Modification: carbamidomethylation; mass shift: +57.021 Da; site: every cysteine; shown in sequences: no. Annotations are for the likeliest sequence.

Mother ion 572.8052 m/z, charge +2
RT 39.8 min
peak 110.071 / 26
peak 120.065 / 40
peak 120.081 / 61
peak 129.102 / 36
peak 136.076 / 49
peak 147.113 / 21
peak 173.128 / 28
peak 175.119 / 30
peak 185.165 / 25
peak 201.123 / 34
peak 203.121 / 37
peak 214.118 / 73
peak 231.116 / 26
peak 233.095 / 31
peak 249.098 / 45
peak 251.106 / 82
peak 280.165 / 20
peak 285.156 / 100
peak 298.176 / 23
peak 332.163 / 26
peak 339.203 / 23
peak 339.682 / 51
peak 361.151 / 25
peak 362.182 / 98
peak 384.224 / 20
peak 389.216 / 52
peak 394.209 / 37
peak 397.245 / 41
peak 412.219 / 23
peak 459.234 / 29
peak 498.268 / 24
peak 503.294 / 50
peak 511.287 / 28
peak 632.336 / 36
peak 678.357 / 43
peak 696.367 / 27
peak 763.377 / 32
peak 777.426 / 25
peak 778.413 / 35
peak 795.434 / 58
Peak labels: y(1) at 120.065, b(2) at 214.118, y(2)-H2O at 233.095, y(2) at 251.106, internal-PTV-H2O at 280.165, b(3) at 285.156, internal-PTV at 298.176, y(3)-H2O at 332.163, b(4) at 384.224, internal-PTVV at 397.245, internal-VNPT at 412.219, b(5) at 498.268, b(7)-H2O at 678.357, b(7) at 696.367, b(8)-H2O at 777.426, b(8)-NH3 at 778.413, b(8) at 795.434
Rank 1: VNAVNPTVVMT (prob. 99%)
Modified residues: none
Formula: C49H85N13O16S
Calculated monoisotopic mass: 1143.5958 Da
Precursor mass error: +0.0 ppm
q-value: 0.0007
Species: Homo sapiens
Termini: one end was not made by the enzyme
Residues whose order the peaks leave open: V1-N2, P6-T7

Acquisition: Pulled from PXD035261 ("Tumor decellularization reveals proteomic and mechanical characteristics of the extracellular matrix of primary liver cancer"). Organism: Homo sapiens. The digestion used trypsin. How were the spectra acquired? On Orbitrap Fusion Lumos, using HCD.